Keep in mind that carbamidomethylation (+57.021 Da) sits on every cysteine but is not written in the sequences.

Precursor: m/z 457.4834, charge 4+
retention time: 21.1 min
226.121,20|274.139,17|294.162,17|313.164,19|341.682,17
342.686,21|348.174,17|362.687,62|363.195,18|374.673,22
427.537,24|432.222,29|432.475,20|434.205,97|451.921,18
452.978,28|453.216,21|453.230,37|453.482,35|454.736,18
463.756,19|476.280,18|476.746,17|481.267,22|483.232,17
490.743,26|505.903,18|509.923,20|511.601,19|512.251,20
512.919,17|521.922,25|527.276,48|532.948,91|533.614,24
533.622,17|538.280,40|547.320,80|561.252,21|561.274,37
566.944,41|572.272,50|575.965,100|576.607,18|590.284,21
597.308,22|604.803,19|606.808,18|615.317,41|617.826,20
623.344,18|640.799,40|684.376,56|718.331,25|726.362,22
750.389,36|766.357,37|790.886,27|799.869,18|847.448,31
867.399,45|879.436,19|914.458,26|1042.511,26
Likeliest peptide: TEDRLHDLYHANSKK (confidence 99%)
Modified residues: none; Theoretical neutral mass: 1825.9071 Da; Mass error: -1.4 ppm; Explained intensity: 48%; Measured neutral mass: 1825.904 Da
Fragment annotation: 476.280 = y4, 547.320 = y5, 684.376 = y6, 847.448 = y7, 538.280 = y9²⁺, 606.808 = y10²⁺, 532.948 = y13³⁺, 575.965 = y14³⁺, 432.222 = y14⁴⁺, 615.317 = b5, 867.399 = b7, 434.205 = b7²⁺, 490.743 = b8²⁺, 572.272 = b9²⁺, 640.799 = b10²⁺, 427.537 = b10³⁺, 597.308 = b5-H2O, 452.978 = p-H2O⁴⁺, 453.230 = p-NH3⁴⁺, 432.475 = y14⁴⁺ 13C, 453.482 = p-NH3⁴⁺ 13C

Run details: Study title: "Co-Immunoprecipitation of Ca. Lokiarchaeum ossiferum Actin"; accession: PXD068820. The origin of the sample is Candidatus Lokiarchaeum ossiferum. Protein cleavage by trypsin. The mass spectrometer was timsTOF HT.